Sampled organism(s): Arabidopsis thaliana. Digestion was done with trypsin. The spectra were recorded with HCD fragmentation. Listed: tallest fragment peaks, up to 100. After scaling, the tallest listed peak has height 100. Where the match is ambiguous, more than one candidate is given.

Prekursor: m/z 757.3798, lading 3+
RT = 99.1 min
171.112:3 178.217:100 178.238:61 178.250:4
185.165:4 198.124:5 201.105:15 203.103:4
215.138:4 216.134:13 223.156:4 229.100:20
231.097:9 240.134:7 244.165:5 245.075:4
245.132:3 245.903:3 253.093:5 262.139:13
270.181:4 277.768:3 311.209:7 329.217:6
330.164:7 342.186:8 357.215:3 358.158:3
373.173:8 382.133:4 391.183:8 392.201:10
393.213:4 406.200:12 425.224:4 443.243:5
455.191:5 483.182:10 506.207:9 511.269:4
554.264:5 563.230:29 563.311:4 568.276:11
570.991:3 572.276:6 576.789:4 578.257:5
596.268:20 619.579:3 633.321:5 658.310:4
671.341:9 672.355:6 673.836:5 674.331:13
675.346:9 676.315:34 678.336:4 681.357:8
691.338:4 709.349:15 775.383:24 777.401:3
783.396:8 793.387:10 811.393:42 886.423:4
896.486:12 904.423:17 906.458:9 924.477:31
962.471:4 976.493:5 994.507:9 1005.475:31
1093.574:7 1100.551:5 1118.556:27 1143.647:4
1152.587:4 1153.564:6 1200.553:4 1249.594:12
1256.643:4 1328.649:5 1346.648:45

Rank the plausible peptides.
- SKLTEDHIPMLTEVLGDEDK [99%]

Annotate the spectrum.
| m/z | ion |
|---|---|
| 262.14 | y(2) |
| 391.18 | y(3) |
| 506.21 | y(4) |
| 563.23 | y(5) |
| 676.32 | y(6) |
| 775.38 | y(7) |
| 904.42 | y(8) |
| 1005.48 | y(9) |
| 1118.56 | y(10) |
| 1249.59 | y(11) |
| 1346.65 | y(12) |
| 673.84 | y(12)^2+ |
| 216.13 | b(2) |
| 329.22 | b(3) |
| 674.33 | b(6) |
| 811.39 | b(7) |
| 406.20 | b(7)^2+ |
| 924.48 | b(8) |
| 511.27 | b(9)^2+ |
| 576.79 | b(10)^2+ |
| 373.17 | y(3)-H2O |
| 658.31 | y(6)-H2O |
| 886.42 | y(8)-H2O |
| 1100.55 | y(10)-H2O |
| 1328.65 | y(12)-H2O |
| 198.12 | b(2)-H2O |
| 311.21 | b(3)-H2O |
| 793.39 | b(7)-H2O |
| 906.46 | b(8)-H2O |
| 568.28 | b(10)-NH3^2+ |
| 675.35 | b(12)-NH3^2+ |
| 783.40 | a(7) |
| 896.49 | a(8) |
| 171.11 | internal LG |
| 201.11 | internal PM-CO |
| 203.10 | internal TE-CO |
| 215.14 | internal LT |
| 229.10 | internal PM |
| 231.10 | internal TE |
| 245.08 | internal ED |
| 245.13 | internal ML |
| 253.09 | internal DH |
| 270.18 | internal VLG |
| 330.16 | internal TEV |
| 342.19 | internal IPM |
| 382.13 | internal EDH |
| 483.18 | internal TEDH |
| 572.28 | internal PMLTE |
| 671.34 | internal PMLTEV |